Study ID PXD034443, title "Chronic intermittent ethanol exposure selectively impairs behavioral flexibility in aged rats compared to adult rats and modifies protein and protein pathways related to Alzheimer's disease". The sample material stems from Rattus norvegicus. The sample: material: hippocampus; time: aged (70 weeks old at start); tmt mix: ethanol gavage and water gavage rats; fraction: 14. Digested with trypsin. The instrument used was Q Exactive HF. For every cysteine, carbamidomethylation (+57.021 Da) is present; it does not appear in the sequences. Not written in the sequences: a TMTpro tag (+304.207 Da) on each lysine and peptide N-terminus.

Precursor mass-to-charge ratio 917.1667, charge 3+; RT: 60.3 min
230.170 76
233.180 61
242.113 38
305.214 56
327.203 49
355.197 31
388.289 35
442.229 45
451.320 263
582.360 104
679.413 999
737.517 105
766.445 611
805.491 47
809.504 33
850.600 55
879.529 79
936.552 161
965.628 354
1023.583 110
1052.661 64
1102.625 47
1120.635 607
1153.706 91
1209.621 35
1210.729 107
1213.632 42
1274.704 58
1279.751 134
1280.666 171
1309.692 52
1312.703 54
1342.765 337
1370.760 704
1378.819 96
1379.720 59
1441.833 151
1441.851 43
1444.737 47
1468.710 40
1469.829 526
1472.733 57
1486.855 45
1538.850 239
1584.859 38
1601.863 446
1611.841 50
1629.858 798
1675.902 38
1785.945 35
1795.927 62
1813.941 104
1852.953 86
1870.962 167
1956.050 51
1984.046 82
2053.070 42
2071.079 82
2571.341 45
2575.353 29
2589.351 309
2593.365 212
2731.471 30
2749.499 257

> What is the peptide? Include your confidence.
  KLDSTGCVCPSGLSPMK, probability 99%

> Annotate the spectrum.
679.413  y3
1629.858  b9
1370.760  b7
766.445  y4
1120.635  y8
1469.829  b8
1601.863  a9
965.628  b3
1342.765  a7
451.320  y1
2749.499  prec
1280.666  y9
1870.962  b12
936.552  y6
1441.833  a8
1023.583  y7
1210.729  b6
737.517  b1
1813.941  b11
582.360  y2
1153.706  b5
1852.953  b12-18
2071.079  b14
1984.046  b13
879.529  y5
1052.661  b4
1795.927  b11-18
305.214  intact tag
850.600  b2
1956.050  a13
1611.841  b9-18
1102.625  y8-18
442.229  int. PSGLS
2053.070  b14-18
242.113  int. PSG
1785.945  a11
355.197  int. PSGL

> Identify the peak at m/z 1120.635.
The annotation at m/z 1120.635 is y8, which stands for the last 8 residues (PSGLSPMK), charge 1+.